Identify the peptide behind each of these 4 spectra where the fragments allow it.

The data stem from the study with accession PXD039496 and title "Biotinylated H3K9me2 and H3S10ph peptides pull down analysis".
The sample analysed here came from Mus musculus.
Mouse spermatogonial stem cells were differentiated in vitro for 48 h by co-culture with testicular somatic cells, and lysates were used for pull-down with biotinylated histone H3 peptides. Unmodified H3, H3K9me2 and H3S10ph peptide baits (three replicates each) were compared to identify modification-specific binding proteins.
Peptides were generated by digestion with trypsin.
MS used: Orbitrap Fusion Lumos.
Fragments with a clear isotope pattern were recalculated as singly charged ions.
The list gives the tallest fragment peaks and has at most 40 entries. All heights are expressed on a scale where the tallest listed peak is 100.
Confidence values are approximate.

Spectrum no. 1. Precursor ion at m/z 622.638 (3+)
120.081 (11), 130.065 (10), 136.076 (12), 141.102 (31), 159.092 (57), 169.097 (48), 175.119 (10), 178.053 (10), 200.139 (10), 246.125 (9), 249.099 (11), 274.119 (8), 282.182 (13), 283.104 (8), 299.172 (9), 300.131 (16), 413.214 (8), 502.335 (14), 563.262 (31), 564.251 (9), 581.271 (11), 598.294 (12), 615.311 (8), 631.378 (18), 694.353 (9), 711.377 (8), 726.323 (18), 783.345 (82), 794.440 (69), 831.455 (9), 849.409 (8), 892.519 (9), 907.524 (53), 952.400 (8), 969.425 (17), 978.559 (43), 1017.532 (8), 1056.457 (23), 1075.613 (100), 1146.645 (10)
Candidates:
#1 NGQLQGIVSWGYGC(cam)AQK (99%)
What each peak is: 563.262 y5 | 726.323 y6 | 783.345 y7 | 969.425 y8 | 1056.457 y9 | 300.131 b3 | 413.214 b4 | 598.294 b6 | 711.377 b7 | 952.400 y8-NH3 | 283.104 b3-NH3 | 581.271 b6-NH3 | 694.353 b7-NH3 | 299.172 internal-GQL | 136.076 imm. Y | 159.092 imm. W

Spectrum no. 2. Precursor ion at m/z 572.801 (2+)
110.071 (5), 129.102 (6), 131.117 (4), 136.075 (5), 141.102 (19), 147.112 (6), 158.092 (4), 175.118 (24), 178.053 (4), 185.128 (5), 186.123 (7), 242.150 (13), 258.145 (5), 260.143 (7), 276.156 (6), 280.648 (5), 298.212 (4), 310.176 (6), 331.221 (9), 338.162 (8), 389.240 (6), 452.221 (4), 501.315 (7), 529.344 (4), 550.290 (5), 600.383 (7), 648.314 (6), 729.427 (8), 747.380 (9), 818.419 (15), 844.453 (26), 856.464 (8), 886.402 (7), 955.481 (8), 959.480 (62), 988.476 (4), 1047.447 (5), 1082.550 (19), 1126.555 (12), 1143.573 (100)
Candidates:
#1 (cam)-KDDEVQVVR (80%)
#2 K(cam)DDEVQVVR (10%)
Positional isomers that this scan does not fully resolve.
What each peak is (top candidate): 175.118 y1 | 501.315 y4 | 600.383 y5 | 729.427 y6 | 844.453 y7 | 959.480 y8 | 186.123 b1 | 158.092 y1-NH3

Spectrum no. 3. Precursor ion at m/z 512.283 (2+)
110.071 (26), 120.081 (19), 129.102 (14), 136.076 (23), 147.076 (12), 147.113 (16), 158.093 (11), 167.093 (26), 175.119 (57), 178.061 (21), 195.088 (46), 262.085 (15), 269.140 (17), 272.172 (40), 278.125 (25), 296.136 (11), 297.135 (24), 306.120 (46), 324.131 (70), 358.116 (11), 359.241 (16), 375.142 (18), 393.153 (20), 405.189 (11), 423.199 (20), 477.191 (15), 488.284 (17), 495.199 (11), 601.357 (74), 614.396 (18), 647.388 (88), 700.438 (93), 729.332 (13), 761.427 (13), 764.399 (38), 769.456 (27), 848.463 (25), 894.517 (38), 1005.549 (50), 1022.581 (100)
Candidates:
#1 EH(cam)VIEALR (60%)
#2 (cam)-EHVIEALR (10%)
Positional isomers that this scan does not fully resolve.
What each peak is (top candidate): 175.119 y1 | 359.241 y3 | 488.284 y4 | 700.438 y6 | 894.517 y7 | 324.131 b2 | 423.199 b3 | 158.093 y1-NH3 | 306.120 b2-H2O | 405.189 b3-H2O | 296.136 a2 | 110.071 imm. H

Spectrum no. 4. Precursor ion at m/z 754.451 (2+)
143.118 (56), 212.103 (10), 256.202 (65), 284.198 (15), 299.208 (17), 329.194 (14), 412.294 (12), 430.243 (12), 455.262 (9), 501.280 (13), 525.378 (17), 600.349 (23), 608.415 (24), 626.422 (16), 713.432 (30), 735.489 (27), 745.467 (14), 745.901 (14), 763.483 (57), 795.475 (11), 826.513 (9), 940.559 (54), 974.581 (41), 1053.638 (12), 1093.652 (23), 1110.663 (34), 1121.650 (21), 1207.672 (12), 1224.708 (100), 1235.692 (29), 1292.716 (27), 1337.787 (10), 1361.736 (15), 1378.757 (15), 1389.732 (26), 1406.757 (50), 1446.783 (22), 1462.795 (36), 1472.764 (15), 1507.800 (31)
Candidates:
#1 (cam)-LLNGINIIVATPGR (75%)
What each peak is: 329.194 y3 | 430.243 y4 | 501.280 y5 | 600.349 y6 | 713.432 y7 | 826.513 y8 | 940.559 y9 | 1053.638 y10 | 1110.663 y11 | 1224.708 y12 | 1337.787 y13 | 284.198 b2 | 455.262 b4 | 795.475 b7 | 1093.652 y11-NH3 | 1207.672 y12-NH3 | 143.118 a1 | 256.202 a2